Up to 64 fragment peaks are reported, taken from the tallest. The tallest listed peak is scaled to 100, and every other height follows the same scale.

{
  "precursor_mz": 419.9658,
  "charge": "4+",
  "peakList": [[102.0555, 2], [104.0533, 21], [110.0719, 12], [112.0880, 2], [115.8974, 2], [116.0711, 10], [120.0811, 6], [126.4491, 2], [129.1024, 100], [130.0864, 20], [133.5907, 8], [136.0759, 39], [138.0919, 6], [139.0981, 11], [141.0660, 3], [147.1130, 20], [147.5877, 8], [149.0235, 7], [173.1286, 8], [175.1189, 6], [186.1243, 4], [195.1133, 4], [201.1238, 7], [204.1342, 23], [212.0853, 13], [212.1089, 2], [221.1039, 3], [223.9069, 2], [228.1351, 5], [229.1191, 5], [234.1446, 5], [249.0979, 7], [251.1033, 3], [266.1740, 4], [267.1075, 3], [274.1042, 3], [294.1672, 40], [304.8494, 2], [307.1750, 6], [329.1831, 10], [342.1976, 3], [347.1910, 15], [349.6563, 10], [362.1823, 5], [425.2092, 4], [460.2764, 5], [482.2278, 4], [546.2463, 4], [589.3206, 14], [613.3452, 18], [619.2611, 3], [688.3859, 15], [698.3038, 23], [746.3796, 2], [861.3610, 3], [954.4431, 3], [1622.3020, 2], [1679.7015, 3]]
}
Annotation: 147.1130 = y1 | 204.1342 = y2 | 347.1910 = y3 | 460.2764 = y4 | 589.3206 = y5 | 688.3859 = y6 | 294.1672 = b2 | 147.5877 = b2^2+ | 425.2092 = b3 | 482.2278 = b4 | 698.3038 = b6 | 349.6563 = b6^2+ | 861.3610 = b7 | 129.1024 = y1-H2O | 130.0864 = y1-NH3 | 186.1243 = y2-H2O | 329.1831 = y3-H2O | 266.1740 = a2 | 201.1238 = int VE-CO | 229.1191 = int VE | 274.1042 = int GTD | 102.0555 = imm E | 104.0533 = imm M | 110.0719 = imm H | 112.0880 = imm R-NH3 | 136.0759 = imm Y
Match: RHMGTDYKVEIE(me)GK - 90%
Formula: C72H117N21O23S | Calculated mass: 1675.8352 Da | Precursor mass error: -0.7 ppm | Share of listed intensity explained: 71% | Residues whose order the peaks leave open: R1-H2, T5-D6

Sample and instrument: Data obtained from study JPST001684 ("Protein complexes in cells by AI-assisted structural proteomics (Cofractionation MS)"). The sample analysed here came from Bacillus subtilis subsp. subtilis str. 168. Digestion enzyme: trypsin. The mass spectrometer was Q Exactive.